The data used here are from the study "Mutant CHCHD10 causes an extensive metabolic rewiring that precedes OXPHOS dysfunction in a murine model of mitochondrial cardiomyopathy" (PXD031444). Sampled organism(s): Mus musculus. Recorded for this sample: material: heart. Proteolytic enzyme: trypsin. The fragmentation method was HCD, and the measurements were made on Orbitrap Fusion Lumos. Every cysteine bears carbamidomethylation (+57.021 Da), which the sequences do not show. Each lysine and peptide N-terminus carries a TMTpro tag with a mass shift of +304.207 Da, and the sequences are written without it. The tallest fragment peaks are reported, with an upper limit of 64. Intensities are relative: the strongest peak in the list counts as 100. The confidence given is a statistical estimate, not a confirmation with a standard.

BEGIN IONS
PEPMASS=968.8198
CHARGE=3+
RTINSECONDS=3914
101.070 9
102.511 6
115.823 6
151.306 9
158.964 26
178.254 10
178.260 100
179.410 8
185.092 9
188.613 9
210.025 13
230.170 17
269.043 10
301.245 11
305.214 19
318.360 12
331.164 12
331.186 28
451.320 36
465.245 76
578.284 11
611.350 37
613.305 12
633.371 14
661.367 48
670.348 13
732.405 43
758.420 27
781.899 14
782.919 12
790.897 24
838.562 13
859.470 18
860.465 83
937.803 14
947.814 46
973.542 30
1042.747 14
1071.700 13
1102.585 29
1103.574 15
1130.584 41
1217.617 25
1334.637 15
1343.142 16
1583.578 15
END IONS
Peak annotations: y1 +K = 451.320; y2 +C = 611.350; y3 +F = 758.420; y4 +T = 859.470; y7 +PSS = 1130.584; y8 +S = 1217.617; b1 +C = 465.245; b3 +PV = 661.367; b4 +A = 732.405; b5 +Q = 860.465; b6 +L = 973.542; b7 +E = 1102.585; a3 = 633.371; int(SP) = 185.092; imm(Q) = 101.070; tag ion = 305.214
Match: CPVAQLEQDDQVSPSSTFCK (almost certain, 99%)
Molecular formula: C111[13C]14H200N28[15N]4O42S2; Error: +2.9 ppm; Share of listed intensity explained: 51%; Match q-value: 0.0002; Measured neutral mass: 2903.438 Da